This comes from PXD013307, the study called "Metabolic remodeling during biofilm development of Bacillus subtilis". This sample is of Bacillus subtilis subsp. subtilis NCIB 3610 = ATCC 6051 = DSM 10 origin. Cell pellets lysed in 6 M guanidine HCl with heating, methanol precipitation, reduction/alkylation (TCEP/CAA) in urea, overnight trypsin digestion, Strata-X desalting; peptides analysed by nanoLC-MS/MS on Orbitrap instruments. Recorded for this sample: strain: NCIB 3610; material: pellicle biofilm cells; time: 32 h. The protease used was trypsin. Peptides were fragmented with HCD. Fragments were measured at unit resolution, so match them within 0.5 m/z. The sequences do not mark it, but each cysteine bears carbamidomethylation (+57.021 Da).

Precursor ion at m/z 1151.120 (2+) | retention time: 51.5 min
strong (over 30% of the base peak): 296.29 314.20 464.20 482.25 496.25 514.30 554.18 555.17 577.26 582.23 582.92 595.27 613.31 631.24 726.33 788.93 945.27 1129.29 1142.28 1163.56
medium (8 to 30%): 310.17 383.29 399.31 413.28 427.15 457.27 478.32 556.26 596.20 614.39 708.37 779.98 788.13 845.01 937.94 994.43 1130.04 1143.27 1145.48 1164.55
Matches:
1. VTIISVIPSIDTGVCDAQTRR, probability 0.90
Molecular formula: C97H169N29O33S; Calculated monoisotopic mass: 2300.2158 Da; Matched intensity: 57%; Cleavages seen: 7 of 20; Observed mass: 2300.225 Da; Order taken from the database: V1-I3, P8-D11, T12-D16, A17-R21
Assigned peaks: 631.24 [y5], 1163.56 [y10], 582.23 [y10²⁺], 845.01 [y15²⁺], 937.94 [y17²⁺], 994.43 [y18²⁺], 314.20 [b3], 427.15 [b4], 514.30 [b5], 613.31 [b6], 726.33 [b7], 1145.48 [y10-H2O], 496.25 [b5-H2O], 595.27 [b6-H2O], 708.37 [b7-H2O], 399.31 [a4], 1142.28 [parent-H2O²⁺], 596.20 [b6-H2O+i], 614.39 [b6+i], 1164.55 [y10+i]